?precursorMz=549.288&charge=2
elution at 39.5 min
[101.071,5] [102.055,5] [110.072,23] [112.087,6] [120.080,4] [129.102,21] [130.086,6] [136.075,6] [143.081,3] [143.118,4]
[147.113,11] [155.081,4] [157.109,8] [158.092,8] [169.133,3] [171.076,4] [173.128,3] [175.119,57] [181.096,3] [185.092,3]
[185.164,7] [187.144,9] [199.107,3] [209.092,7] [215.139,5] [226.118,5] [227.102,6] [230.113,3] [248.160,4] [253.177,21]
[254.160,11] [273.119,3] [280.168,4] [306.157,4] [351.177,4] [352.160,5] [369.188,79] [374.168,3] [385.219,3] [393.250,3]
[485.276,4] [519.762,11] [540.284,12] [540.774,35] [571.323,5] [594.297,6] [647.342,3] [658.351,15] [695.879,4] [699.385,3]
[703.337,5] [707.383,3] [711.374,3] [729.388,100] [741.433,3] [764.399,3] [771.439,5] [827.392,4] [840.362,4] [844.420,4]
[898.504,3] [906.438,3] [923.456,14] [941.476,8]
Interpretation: RPDPGALTDR (99%)
Mods: none
Intensity explained: 63%
Cleavages seen: 6 of 9
Source protein: Lysosomal membrane ascorbate-dependent ferrireductase CYB561A3 (Cyb561a3, Q6P1H1)
Species: Mus musculus
Neutral mass: 1096.561 Da
Residues the ladder does not order: P4-A6, T8-D9
Matched peaks: 112.087 is R-NH3 immonium, 155.081 is internal PG, 157.109 is y1-H2O+, 158.092 is y1-NH3+, 175.119 is y1+, 187.144 is internal LT-CO, 215.139 is internal LT, 226.118 is internal PGA, 254.160 is b2+, 273.119 is y2-NH3+, 351.177 is b3-H2O+, 352.160 is b3-NH3+, 369.188 is b3+, 374.168 is y3-NH3+, 540.284 is prec-H2O++, 540.774 is prec-NH3++, 594.297 is b6+, 707.383 is b7+, 711.374 is y7-H2O+, 729.388 is y7+, 827.392 is y8-NH3+, 844.420 is y8+, 906.438 is b9-NH3+, 923.456 is b9+, 941.476 is y9+

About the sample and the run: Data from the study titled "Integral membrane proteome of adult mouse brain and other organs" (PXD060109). Origin (species): Mus musculus. Protease used: trypsin.